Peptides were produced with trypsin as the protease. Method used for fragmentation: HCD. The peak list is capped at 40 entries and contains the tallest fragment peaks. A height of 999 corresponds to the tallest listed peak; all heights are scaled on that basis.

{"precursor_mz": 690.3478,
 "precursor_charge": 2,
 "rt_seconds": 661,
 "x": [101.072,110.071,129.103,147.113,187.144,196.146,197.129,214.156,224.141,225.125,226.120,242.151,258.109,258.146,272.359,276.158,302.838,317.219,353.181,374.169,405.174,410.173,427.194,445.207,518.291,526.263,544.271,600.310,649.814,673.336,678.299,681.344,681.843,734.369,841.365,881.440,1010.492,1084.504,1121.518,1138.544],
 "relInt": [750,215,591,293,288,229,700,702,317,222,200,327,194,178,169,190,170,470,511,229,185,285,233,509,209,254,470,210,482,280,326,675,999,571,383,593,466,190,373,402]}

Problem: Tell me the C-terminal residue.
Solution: K (lysine).

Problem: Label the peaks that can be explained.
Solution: y1 +K (147.113), y2 +E (276.158), y4 +NK (518.291), y6 +SE (734.369), y7 +F (881.440), y8 +E (1010.492), y9 +Q (1138.544), b2 +QL (242.151), y1-H2O (129.103), y2-H2O (258.146), y9-NH3 (1121.518), b2-H2O (224.141), b2-NH3 (225.125), b3-NH3 (353.181), a1 (101.072), a2 (214.156), precursor-H2O++ (681.344), precursor-NH3++ (681.843), int(QE) (258.109)

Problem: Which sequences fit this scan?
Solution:
1. QLQEFSENKEK: 0.99

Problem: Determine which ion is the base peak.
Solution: m/z 681.843 is labelled precursor-NH3++, which refers to the whole peptide after loss of ammonia.

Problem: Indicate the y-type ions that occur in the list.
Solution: y1, y2, y4, y6, y7, y8 and y9.

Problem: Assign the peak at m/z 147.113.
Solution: m/z: 147.113 | Ion: y1 | Description: the last residue (K), charge 1+